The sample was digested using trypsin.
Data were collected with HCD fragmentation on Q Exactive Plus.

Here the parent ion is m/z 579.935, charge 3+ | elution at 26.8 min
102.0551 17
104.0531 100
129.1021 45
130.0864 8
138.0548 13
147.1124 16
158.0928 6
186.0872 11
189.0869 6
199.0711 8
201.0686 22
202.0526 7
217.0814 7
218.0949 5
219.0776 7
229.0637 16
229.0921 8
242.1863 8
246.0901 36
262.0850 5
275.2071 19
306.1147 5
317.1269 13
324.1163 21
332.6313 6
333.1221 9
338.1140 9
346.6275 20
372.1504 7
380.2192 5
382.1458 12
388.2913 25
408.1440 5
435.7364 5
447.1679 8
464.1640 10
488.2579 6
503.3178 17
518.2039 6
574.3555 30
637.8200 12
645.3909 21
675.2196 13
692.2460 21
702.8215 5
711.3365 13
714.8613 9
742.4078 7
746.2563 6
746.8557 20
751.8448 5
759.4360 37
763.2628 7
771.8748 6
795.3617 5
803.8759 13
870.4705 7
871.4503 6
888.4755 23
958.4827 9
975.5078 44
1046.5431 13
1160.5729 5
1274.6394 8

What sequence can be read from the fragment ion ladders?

Since the precursor at m/z 579.935 has charge 3+, its neutral mass is 1736.783 Da.

Take water plus a proton (19.018) as the start and read the y series from the C-terminus:
y1 147.1124: +128.0946 = K
y2 275.2071: +128.0947 = K
y3 388.2913: +113.0842 = L/I
y4 503.3178: +115.0265 = D
y5 574.3555: +71.0377 = A
y6 645.3909: +71.0354 = A
y7 759.4360: +114.0451 = N
y8 888.4755: +129.0395 = E
y9 975.5078: +87.0323 = S
y10 1046.5431: +71.0353 = A
y12 1274.6394: +228.0963 = a gap that fits D + L/I, or E + V, or M + P, or N + N (order open)
From: last y ion; to: whole peptide (MH+); difference: 463.15 = an unassigned stretch

From a start of one proton (1.007), the b ions read from the N-terminal end:
b2 246.0901: +245.0828 = a gap that fits M + N (order open)
b3 317.1269: +71.0368 = A
b4 464.1640: +147.0371 = M(+15.99)
b6 692.2460: +228.0820 = a gap that fits M + P, or N + N (order open)

Together the steps give [245.0828 Da]AM[Oxidation][228.0820 Da]ASENAADLKK, with each open stretch written as its mass. I and L are not distinguished.

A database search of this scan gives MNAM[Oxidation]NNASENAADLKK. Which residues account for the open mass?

Gap 245.0828 -> MN (245.083)
Gap 228.0820 -> NN (228.086)
Its calculated mass is 1736.782 Da, and the precursor gives 1736.783.

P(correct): 99%
Fragment annotation: 102.0551 = E immonium | 104.0531 = M immonium | 129.1021 = y1-H2O | 130.0864 = y1-NH3 | 147.1124 = y1 | 158.0928 = int. NA-CO | 186.0872 = int. NA | 189.0869 = int. SE-CO | 199.0711 = int. SE-H2O | 217.0814 = int. SE | 218.0949 = a2 | 219.0776 = int. AM[Oxidation] | 229.0637 = b2-NH3 | 229.0921 = int. NN | 242.1863 = int. LK | 246.0901 = b2 | 262.0850 = int. M[Oxidation]N | 275.2071 = y2 | 317.1269 = b3 | 333.1221 = int. NAM[Oxidation] | 372.1504 = int. NAAD | 380.2192 = y7++ | 388.2913 = y3 | 435.7364 = y8-H2O++ | 447.1679 = int. NAM[Oxidation]N | 464.1640 = b4 | 488.2579 = y9++ | 503.3178 = y4 | 574.3555 = y5 | 637.8200 = y12++ | 645.3909 = y6 | 675.2196 = b6-NH3 | 692.2460 = b6 | 702.8215 = y13-NH3++ | 711.3365 = y13++ | 742.4078 = y7-NH3 | 746.2563 = b7-NH3 | 746.8557 = y14++ | 759.4360 = y7 | 771.8748 = y15-CH4SO++ | 795.3617 = y15-NH3++ | 803.8759 = y15++ | 870.4705 = y8-H2O | 871.4503 = y8-NH3 | 888.4755 = y8 | 958.4827 = y9-NH3 | 975.5078 = y9 | 1046.5431 = y10 | 1274.6394 = y12